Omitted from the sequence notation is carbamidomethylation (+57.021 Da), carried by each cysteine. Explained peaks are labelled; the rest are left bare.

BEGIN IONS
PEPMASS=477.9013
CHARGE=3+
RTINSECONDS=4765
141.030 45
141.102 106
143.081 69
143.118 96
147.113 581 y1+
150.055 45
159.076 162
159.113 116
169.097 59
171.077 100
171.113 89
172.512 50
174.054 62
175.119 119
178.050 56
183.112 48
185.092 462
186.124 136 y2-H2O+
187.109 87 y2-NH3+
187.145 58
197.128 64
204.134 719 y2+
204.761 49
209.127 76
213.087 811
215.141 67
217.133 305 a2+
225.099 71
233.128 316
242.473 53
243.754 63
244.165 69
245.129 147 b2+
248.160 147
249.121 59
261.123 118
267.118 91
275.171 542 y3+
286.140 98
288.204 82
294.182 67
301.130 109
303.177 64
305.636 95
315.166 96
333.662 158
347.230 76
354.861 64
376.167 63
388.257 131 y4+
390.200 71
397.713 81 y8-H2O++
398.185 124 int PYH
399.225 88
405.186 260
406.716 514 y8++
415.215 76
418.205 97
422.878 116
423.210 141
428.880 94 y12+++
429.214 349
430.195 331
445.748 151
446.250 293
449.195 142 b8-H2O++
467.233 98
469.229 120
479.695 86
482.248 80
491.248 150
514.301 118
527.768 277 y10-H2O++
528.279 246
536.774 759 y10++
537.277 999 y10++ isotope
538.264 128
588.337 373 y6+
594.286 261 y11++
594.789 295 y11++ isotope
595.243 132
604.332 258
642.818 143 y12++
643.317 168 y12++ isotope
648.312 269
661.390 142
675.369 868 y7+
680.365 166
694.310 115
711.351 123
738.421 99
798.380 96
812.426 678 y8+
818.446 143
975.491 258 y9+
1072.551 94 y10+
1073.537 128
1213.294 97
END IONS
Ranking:
- FPDPYHSAELAGK (99%)
Molecular formula: C66H94N16O20; Calculated mass: 1430.6830 Da; Matched intensity: 48%; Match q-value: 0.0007; Protein match: Trigger factor (tig, Q6MH01); Organism: Bdellovibrio bacteriovorus; Neutral mass: 1430.682 Da

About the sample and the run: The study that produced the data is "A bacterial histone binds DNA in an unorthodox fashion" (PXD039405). Protease used: trypsin. Acquired with HCD fragmentation.